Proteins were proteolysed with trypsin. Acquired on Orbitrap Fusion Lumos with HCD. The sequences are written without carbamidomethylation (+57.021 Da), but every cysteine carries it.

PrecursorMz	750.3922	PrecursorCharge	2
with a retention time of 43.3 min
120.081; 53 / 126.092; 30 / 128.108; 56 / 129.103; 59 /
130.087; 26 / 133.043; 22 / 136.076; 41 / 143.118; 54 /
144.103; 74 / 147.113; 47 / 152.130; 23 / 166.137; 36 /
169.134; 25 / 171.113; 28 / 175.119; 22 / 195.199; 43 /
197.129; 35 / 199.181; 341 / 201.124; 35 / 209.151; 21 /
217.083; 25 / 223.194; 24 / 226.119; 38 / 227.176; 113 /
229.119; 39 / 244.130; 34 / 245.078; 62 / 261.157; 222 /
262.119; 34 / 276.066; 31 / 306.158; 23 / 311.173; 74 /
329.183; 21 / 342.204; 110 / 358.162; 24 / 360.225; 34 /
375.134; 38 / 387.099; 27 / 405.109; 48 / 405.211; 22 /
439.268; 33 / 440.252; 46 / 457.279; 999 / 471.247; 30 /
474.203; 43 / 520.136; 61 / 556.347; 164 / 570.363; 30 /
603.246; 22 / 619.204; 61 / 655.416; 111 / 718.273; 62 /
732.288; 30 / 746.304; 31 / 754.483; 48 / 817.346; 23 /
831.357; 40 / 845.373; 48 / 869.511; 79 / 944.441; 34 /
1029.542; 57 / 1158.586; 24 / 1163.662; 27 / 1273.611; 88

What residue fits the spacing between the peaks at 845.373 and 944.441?
Subtraction gives 99.068, which matches the residue mass of valine (V) (99.068).

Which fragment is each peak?
147.113 y1 | 261.157 y2 | 360.225 y3 | 457.279 y4 | 556.347 y5 | 655.416 y6 | 754.483 y7 | 869.511 y8 | 1029.542 y9 | 1158.586 y10 | 1273.611 y11 | 227.176 b2 | 342.204 b3 | 471.247 b4 | 746.304 b6 | 845.373 b7 | 944.441 b8 | 129.103 y1-H2O | 130.087 y1-NH3 | 244.130 y2-NH3 | 439.268 y4-H2O | 440.252 y4-NH3 | 199.181 a2 | 169.134 int. VP-CO | 197.129 int. VP | 201.124 int. LD-CO | 217.083 int. DE-CO | 229.119 int. LD | 245.078 int. DE | 276.066 int. CD | 311.173 int. PVN | 358.162 int. LDE | 375.134 int. CDV | 387.099 int. DEC-H2O | 405.109 int. DEC | 474.203 int. CDVV | 520.136 int. DECD | 133.043 Imm-C(cam)

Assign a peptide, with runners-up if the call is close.
LLDECDVVVPVNK
Est. probability: 99%